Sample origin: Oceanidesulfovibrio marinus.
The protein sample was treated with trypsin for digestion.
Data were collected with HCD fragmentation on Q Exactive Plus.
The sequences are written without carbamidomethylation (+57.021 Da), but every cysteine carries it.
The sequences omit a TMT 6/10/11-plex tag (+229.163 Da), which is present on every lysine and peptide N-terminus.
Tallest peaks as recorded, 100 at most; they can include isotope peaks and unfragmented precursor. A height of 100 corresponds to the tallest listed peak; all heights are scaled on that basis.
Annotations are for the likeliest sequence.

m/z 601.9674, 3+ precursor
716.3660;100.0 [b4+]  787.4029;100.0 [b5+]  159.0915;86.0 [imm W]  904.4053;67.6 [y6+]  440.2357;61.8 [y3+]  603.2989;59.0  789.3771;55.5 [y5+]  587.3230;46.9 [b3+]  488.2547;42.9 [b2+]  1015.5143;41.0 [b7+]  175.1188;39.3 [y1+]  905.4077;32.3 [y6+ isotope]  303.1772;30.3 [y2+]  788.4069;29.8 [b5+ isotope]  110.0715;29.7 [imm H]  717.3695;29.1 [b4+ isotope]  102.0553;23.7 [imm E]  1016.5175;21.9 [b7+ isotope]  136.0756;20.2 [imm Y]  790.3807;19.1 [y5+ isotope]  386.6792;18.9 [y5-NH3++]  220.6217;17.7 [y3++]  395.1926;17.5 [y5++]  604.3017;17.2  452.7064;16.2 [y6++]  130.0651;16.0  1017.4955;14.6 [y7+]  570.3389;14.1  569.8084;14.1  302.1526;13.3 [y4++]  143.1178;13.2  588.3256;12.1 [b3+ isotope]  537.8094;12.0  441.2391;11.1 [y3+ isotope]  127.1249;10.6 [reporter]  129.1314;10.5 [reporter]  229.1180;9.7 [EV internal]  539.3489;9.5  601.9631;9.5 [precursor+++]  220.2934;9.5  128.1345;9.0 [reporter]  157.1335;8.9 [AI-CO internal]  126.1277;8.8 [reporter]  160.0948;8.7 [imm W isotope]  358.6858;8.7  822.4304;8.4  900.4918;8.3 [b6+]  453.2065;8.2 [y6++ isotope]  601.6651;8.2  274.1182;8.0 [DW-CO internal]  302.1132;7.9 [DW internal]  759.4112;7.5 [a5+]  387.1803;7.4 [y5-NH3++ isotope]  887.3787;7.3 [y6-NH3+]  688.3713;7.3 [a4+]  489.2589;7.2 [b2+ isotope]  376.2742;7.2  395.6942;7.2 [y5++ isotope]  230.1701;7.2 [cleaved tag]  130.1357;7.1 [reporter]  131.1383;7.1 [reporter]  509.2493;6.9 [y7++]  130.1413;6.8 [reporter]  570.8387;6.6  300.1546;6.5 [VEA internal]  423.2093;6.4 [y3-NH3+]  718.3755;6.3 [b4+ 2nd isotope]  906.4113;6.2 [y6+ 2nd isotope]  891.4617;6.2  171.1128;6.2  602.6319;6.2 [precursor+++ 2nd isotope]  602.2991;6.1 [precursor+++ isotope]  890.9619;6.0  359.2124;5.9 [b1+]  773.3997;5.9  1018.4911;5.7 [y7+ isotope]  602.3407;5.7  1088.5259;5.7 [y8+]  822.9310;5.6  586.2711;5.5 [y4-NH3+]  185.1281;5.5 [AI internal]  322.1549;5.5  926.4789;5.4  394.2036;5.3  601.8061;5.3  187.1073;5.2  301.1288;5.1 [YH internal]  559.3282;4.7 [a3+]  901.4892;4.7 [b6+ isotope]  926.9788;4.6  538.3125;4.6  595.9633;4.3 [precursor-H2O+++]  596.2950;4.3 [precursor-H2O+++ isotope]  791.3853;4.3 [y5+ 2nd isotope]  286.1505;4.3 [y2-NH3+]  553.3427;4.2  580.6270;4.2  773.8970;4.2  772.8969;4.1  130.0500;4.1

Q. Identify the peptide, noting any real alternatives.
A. EEVEAIDWYHQR
Probability correct: 99%
Close rivals: none found